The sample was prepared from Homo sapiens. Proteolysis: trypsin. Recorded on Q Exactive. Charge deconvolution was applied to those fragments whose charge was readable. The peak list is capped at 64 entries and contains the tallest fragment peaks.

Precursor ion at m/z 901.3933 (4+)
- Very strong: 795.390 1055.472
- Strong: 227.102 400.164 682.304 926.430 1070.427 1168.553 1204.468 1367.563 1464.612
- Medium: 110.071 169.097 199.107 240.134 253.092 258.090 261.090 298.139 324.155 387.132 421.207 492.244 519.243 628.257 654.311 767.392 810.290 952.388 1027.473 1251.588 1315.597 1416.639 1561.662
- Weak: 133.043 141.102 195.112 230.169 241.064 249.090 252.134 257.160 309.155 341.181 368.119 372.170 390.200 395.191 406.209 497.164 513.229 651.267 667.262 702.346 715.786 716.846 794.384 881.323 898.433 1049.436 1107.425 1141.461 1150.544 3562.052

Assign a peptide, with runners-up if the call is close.
(tmt)-C(cam)EYLMELM(ox)TPAAC(cam)PEPPPEAPTEDDHDEL
Conf.: 99%

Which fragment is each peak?
110.071 is imm(H), 133.043 is imm(C(cam)), 141.102 is int(PA-28), 169.097 is int(PA), 195.112 is int(PP), 199.107 is int(TP), 227.102 is int(PE), 230.169 is tag ion, 240.134 is int(PAA), 249.090 is int(M(ox)T), 253.092 is int(DH), 258.090 is int(C(cam)P), 261.090 is int(ME), 298.139 is int(PEA), 324.155 is int(PEP), 341.181 is int(TPAA), 368.119 is int(DDH), 387.132 is int(C(cam)PE), 390.200 is b1, 395.191 is int(PPEA), 400.164 is int(PAAC(cam)), 421.207 is int(PEPP), 492.244 is int(PPPEA), 497.164 is int(EDDH), 513.229 is y4, 519.243 is b2, 628.257 is y5, 654.311 is a3, 682.304 is b3, 767.392 is a4, 795.390 is b4, 898.433 is a5, 926.430 is b5, 1027.473 is a6, 1055.472 is b6, 1070.427 is y9, 1141.461 is y10, 1150.544 is b7-18, 1168.553 is b7, 1251.588 is b8-64, 1315.597 is b8, 1367.563 is y12, 1416.639 is b9, 1464.612 is y13, 1561.662 is y14